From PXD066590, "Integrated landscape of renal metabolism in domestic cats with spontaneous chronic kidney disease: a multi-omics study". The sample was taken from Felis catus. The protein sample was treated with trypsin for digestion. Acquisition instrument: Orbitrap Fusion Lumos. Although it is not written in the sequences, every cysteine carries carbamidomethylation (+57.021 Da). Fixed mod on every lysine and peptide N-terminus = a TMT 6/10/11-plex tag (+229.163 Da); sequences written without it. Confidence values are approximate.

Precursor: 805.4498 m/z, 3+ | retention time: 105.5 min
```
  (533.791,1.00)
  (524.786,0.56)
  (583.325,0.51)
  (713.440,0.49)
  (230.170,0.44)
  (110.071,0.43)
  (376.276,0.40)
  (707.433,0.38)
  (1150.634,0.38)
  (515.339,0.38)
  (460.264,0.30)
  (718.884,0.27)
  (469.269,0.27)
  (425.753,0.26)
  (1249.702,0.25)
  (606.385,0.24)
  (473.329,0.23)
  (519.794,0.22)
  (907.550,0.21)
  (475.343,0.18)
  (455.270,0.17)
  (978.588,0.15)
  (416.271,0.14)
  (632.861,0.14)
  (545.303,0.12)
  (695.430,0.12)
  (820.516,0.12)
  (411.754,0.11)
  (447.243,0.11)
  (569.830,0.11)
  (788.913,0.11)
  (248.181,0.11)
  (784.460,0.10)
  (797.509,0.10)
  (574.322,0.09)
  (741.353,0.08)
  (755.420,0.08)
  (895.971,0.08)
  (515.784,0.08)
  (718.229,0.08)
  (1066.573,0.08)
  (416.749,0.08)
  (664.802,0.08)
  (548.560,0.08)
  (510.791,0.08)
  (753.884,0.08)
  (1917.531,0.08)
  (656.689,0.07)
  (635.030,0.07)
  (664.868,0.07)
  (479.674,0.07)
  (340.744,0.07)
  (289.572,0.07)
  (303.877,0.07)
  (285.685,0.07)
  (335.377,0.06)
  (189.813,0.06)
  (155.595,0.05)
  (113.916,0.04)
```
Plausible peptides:
* VSVPTHSEVVGDASLTMVK - 0.99
Modified residues: only the fixed ones | Molecular formula: C100[13C]8H182N24[15N]2O33S | Theoretical neutral mass: 2413.3292 Da | Precursor error: -0.7 ppm | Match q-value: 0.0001 | Protein: Versican core protein (VCAN, A0ABI7Z9G7) | Location: 102-120 | Organism: Felis catus
Annotated peaks:
  110.071 immonium H
  230.170 tag ion
  376.276 y1
  416.271 b2
  416.749 b6-H2O(2+)
  425.753 b6(2+)
  460.264 b7-H2O(2+)
  469.269 b7(2+)
  475.343 y2
  515.339 b3
  524.786 b8-H2O(2+)
  533.791 b8(2+)
  574.322 b9-H2O(2+)
  583.325 b9(2+)
  606.385 y3
  632.861 b10(2+)
  695.430 b5-H2O
  707.433 y4
  713.440 b5
  718.884 b12(2+)
  788.913 b14-H2O(2+)
  820.516 y5
  895.971 b16-H2O(2+)
  907.550 y6
  978.588 y7
  1066.573 b8
  1150.634 y9
  1249.702 y10